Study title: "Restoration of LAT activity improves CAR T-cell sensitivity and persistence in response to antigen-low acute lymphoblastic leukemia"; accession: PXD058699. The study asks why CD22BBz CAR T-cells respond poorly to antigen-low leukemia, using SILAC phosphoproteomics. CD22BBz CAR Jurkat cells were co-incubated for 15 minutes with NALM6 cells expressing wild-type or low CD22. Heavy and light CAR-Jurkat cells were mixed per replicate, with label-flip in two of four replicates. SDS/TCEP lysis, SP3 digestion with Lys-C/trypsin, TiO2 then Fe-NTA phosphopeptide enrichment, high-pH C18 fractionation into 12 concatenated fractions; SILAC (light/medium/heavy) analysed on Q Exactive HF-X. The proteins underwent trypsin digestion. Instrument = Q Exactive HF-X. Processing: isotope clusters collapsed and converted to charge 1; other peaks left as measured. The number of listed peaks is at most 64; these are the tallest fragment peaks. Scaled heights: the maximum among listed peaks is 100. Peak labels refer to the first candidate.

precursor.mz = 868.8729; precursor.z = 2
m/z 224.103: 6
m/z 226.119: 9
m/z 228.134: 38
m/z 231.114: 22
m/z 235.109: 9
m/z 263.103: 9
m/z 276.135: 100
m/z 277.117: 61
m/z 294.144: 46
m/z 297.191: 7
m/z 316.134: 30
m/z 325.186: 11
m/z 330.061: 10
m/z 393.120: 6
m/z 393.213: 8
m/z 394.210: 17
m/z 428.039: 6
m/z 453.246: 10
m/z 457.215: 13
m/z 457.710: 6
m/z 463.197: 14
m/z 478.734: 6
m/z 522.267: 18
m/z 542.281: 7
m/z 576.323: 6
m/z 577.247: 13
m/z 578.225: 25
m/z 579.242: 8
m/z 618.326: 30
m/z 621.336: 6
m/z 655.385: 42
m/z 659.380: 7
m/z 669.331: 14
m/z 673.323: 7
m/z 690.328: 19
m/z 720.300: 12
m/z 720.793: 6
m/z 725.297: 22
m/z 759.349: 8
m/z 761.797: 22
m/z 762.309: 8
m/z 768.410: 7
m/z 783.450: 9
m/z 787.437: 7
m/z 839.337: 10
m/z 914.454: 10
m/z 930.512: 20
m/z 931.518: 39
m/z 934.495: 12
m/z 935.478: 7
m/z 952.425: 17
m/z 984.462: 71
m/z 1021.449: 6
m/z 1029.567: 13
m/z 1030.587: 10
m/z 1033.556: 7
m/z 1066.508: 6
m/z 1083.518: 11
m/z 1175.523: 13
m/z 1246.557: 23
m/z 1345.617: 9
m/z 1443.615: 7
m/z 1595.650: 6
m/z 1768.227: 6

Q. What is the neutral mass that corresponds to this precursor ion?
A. Result 1735.731 Da; calc: (m/z − 1.00728) × 2.

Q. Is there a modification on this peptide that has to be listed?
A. Yes, it carries oxidation on M5 and phosphorylation on S9.

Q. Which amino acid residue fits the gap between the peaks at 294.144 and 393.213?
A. It works out to 99.069, which fits valine (V) (residue mass 99.068).

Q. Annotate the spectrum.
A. y2 +QF at 294.144, y3 +V at 393.213, y6 +PGA at 618.326, b2 +FD at 263.103, b5 +PAM[Oxidation] at 578.225, b6 +F at 725.297, b7 +N at 839.337, b8 +I at 952.425, b13 at 1443.615, y2-H2O at 276.135, y2-NH3 at 277.117, b9-H3PO4 at 1021.449, b11-H3PO4 at 1175.523, b12-H3PO4 at 1246.557, b13-H3PO4 at 1345.617, a2 at 235.109, internal-PGA at 226.119, internal-GAV at 228.134, internal-PAM[Oxidation] at 316.134, internal-PGAV at 325.186, internal-S[Phospho]PGA at 393.120, internal-PGAVQ at 453.246, internal-PAM[Oxidation]FN at 577.247, internal-PAM[Oxidation]FNI at 690.328

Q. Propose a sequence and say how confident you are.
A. FDPAM[Oxidation]FNIS[Phospho]PGAVQF [0.99]

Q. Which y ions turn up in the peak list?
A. y2, y3 and y6.

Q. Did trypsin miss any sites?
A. No.

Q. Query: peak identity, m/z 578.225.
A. You are looking at b5 at m/z 578.225, which corresponds to the first 5 residues (FDPAM), charge 1+.